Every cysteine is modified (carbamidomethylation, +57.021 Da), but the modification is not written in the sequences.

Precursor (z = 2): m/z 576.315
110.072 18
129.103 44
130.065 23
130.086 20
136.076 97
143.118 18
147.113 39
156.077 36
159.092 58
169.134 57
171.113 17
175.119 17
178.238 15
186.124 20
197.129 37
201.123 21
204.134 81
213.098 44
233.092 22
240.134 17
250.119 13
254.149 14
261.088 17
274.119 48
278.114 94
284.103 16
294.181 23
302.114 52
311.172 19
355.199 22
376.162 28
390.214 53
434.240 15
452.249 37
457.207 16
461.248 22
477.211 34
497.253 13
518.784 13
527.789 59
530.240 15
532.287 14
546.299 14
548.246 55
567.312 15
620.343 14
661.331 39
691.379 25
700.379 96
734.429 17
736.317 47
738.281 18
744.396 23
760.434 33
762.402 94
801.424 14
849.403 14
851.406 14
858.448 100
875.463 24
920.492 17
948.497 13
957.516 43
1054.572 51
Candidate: PPVGTPAAAWGK (99%)
Modifications: none; Bond coverage: 10 of 11; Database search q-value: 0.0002; Neutral mass: 1150.615 Da; Peptide ends: one end was not made by the enzyme
Peak assignments:
| m/z | ion |
|---|---|
| 129.103 | y1-H2O |
| 130.086 | y1-NH3 |
| 147.113 | y1 |
| 159.092 | W immonium |
| 169.134 | PV-CO internal |
| 186.124 | y2-H2O |
| 197.129 | PV internal |
| 204.134 | y2 |
| 240.134 | PAA internal |
| 254.149 | PVG internal |
| 294.181 | b3 |
| 311.172 | PAAA internal |
| 355.199 | PVGT internal |
| 390.214 | y3 |
| 434.240 | b5-H2O |
| 452.249 | b5 |
| 461.248 | y4 |
| 497.253 | PAAAW internal |
| 518.784 | y11-H2O++ |
| 527.789 | y11++ |
| 532.287 | y5 |
| 567.312 | precursor-H2O++ |
| 620.343 | b7 |
| 691.379 | b8 |
| 700.379 | y7 |
| 744.396 | b9-H2O |
| 801.424 | y8 |
| 858.448 | y9 |
| 948.497 | b10 |
| 957.516 | y10 |
| 1054.572 | y11 |

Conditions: The sample was taken from Moorella thermoacetica ATCC 39073. Sample details: strain: ATCC 39073. Digestion was done with trypsin. The peptide ions were fragmented by HCD; the mass spectrometer was Orbitrap Fusion Lumos.